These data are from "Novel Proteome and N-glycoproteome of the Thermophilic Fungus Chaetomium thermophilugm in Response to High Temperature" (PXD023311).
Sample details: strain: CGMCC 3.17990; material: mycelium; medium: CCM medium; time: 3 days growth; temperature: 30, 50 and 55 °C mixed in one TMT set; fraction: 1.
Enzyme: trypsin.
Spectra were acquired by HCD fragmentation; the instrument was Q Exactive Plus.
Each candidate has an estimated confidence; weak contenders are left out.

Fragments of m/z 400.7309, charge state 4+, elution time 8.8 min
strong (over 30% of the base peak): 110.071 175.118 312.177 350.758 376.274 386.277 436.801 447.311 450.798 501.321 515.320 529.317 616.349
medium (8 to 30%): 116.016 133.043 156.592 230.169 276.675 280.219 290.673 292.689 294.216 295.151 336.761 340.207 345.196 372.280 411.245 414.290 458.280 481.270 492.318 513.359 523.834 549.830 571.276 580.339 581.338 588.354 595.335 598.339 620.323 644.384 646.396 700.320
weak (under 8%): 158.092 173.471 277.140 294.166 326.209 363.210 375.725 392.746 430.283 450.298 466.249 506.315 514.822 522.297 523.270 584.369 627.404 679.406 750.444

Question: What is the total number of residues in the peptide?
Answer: It has 9 residues.

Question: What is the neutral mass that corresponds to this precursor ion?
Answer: It is 1598.894 Da, since (m/z − 1.00728) × 4 gives that value.

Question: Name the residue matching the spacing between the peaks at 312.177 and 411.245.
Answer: That is a gap of 99.068, so it matches valine (V) (residue mass 99.068).

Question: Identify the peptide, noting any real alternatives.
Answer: [TMT6plex]-K[TMT6plex]IAEEC[Carbamidomethyl]VHR (prob. 0.99)

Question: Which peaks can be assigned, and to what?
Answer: imm. H at 110.071; imm. C(cam) at 133.043; y2++ at 156.592; y1-NH3 at 158.092; y1 at 175.118; tag ion at 230.169; y2-H2O at 294.166; b1++ at 294.216; y2-NH3 at 295.151; y2 at 312.177; b2++ at 350.758; b3++ at 386.277; y3 at 411.245; b4++ at 450.798; b5-H2O++ at 506.315; b5++ at 515.320; y4 at 571.276; b6++ at 595.335; y5 at 700.320